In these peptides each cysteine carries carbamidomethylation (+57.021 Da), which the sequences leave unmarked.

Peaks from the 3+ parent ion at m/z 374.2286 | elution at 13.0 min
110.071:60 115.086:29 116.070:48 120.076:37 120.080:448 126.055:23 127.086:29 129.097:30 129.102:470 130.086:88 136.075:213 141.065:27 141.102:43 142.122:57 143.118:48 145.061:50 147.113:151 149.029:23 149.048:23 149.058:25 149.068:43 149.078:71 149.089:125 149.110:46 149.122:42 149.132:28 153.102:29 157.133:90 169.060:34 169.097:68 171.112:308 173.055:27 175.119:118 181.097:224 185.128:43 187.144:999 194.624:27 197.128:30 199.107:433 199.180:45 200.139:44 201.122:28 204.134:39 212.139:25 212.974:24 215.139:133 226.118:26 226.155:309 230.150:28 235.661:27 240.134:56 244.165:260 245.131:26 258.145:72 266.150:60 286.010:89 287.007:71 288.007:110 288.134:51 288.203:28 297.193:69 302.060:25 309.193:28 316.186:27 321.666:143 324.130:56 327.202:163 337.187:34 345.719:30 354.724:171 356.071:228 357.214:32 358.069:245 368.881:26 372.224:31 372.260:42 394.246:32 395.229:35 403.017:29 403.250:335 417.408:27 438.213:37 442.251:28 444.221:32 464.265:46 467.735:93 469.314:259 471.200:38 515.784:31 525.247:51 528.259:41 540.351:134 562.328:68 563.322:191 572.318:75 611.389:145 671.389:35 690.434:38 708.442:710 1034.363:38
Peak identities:
* 147.113 = y1
* 244.165 = y2
* 372.260 = y3
* 469.314 = y4
* 540.351 = y5
* 611.389 = y6
* 708.442 = y7
* 354.724 = y7^2
* 403.250 = y8^2
* 215.139 = b2
* 316.186 = b3
* 129.102 = y1-H2O
* 130.086 = y1-NH3
* 226.155 = y2-H2O
* 197.128 = b2-H2O
* 395.229 = b4-H2O
* 563.322 = b6-H2O
* 187.144 = a2
* 240.134 = internal PAA
* 266.150 = internal PPA
* 297.193 = internal APK
* 337.187 = internal PPAA
* 394.246 = internal APKP
Shortlist:
- TITPPAAPKPK	near certain, 99%
Modifications: none | Calculated monoisotopic mass: 1119.6652 Da | Bonds covered: 9 of 10

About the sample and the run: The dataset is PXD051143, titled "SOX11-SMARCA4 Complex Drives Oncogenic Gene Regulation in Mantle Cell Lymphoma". The origin of the sample is Homo sapiens. Experimental condition: strain: JVM2; material: nuclear protein extract; genotype: BioID2-SOX11 fusion; treatment: doxycycline 0.1 ug/mL and biotin 50 uM; time: 24 h; extract: streptavidin pull-down of biotinylated proteins. Cleavage enzyme: trypsin. Measured on Orbitrap Fusion Lumos (HCD).